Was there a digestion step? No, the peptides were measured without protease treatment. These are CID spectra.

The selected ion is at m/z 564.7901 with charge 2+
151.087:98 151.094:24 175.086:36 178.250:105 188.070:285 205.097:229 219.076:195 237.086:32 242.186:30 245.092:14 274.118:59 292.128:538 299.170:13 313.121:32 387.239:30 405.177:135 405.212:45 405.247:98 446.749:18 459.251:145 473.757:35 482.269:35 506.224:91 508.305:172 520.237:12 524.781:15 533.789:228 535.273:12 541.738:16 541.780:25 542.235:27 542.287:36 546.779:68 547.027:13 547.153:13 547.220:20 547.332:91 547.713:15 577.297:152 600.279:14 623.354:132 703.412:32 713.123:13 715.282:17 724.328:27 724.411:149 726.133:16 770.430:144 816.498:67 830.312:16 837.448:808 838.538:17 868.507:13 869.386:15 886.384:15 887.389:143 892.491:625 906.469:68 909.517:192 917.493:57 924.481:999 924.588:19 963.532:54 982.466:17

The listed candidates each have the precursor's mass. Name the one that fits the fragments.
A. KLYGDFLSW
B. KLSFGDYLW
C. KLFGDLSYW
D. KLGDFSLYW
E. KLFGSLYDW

Candidate A: KLYGDFLSW.

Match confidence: 99%
Explained peaks: 205.097 y1; 242.186 b2; 274.118 y2-18; 292.128 y2; 387.239 b3-18; 405.212 y3; 405.247 b3; 577.297 b5; 724.328 y6; 837.448 b7; 869.386 y7-18; 887.389 y7; 906.469 b8-18; 924.481 b8; 982.466 y8-18